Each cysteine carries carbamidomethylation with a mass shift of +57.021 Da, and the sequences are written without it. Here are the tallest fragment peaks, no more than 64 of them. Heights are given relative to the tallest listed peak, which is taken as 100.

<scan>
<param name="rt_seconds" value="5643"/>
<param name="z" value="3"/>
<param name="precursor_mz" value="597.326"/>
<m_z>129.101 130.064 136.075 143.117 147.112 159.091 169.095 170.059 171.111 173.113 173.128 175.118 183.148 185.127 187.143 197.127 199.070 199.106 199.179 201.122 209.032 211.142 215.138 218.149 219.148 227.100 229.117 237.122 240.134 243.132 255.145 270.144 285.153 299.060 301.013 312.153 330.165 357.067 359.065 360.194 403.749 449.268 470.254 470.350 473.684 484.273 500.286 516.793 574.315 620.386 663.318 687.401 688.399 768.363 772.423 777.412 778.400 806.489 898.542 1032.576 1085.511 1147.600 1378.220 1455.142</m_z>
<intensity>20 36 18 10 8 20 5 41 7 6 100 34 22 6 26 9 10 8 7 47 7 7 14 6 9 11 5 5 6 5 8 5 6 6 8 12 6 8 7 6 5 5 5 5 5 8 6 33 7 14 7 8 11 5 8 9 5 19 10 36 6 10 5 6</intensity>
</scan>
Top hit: SLESLLDPESVFLGKR, 99%
Modified residues: none | Chemical formula: C80H132N20O26 | Calculated mass: 1788.9622 Da | Protein: Putative ABC transporter, permease component (NITMOv2_0969, A0A0K2G8X3) | Position in protein: 135-150 | Residues whose order the peaks leave open: S1-L2, P8-E9, S10-V11, F12-K15
Explained peaks: {"a2": 173.128, "b2": 201.122, "y9": 1032.576, "y1": 175.118, "y9^2": 516.793, "y7": 806.489, "y5": 620.386, "b3-H2O": 312.153, "y10": 1147.600, "y12^2": 687.401, "y10^2": 574.315, "b3": 330.165, "y7^2": 403.749}

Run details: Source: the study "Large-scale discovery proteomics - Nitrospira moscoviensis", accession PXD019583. The sample material stems from Nitrospira moscoviensis. The sample: run type: fraction series; strain: M-1; genome: NZ_CP011801.1; material: cells; medium: NOB mineral salts medium with nitrite; setting: membrane bioreactor, steady state; extract: soluble protein fraction, high pH reversed-phase fractionated; fraction: high pH fraction 6. Proteins were proteolysed with trypsin. Measurements were performed with Q Exactive as the instrument.